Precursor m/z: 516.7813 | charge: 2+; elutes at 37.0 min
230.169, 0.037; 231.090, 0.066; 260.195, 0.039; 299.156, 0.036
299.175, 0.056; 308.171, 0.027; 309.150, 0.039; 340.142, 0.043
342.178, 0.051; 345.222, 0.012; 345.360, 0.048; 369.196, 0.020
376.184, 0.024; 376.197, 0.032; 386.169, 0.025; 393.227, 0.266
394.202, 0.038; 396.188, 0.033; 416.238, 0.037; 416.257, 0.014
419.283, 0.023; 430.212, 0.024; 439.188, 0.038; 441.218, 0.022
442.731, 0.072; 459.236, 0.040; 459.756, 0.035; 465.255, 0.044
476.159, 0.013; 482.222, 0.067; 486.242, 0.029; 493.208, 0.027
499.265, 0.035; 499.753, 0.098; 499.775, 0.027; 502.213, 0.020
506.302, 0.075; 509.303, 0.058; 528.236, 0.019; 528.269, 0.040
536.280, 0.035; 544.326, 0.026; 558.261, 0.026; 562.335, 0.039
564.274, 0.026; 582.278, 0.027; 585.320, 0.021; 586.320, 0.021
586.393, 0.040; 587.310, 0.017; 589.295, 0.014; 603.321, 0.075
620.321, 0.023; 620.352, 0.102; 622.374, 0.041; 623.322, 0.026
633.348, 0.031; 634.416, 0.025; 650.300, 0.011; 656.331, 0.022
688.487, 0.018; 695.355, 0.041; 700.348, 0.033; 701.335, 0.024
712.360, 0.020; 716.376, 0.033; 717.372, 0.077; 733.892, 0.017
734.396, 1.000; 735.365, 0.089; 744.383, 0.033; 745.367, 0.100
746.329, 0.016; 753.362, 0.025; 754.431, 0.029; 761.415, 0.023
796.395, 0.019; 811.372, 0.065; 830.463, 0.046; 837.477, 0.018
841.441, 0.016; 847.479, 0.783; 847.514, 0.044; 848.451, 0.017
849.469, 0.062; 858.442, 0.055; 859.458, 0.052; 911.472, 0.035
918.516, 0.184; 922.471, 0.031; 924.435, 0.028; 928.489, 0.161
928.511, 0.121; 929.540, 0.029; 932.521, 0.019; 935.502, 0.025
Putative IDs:
* NALNNLFAR	secure, 99%
PTMs: none
Calculated monoisotopic mass: 1031.5512 Da
Error: -3.1 ppm
Share of listed intensity explained: 50%
Cleavages seen: 7 of 8
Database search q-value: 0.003
Protein: 2-isopropylmalate synthase (leuA, B8H607)
Protein's organism: Caulobacter vibrioides
Precursor neutral mass: 1031.548 Da
Order not fixed by the main ion series: F7-A8
Annotation:
299.175: b(3)
342.178: internal LNN
376.197: y(3)-NH3
393.227: y(3)
396.188: b(4)-NH3
459.756: y(8)^2
506.302: y(4)
603.321: y(5)-NH3
620.352: y(5)
623.322: b(6)-NH3
717.372: y(6)-NH3
734.396: y(6)
830.463: y(7)-NH3
847.479: y(7)
858.442: b(8)
918.516: y(8)

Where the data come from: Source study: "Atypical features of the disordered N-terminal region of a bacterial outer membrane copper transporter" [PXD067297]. This one is from Caulobacter vibrioides NA1000. Periplasmic/OM extraction with Zwittergent, FASP digestion with trypsin or trypsin/Glu-C, nanoElute C18 column, timsTOF Pro PASEF, Mascot search. The peptides result from digestion with trypsin. MS used: timsTOF Pro.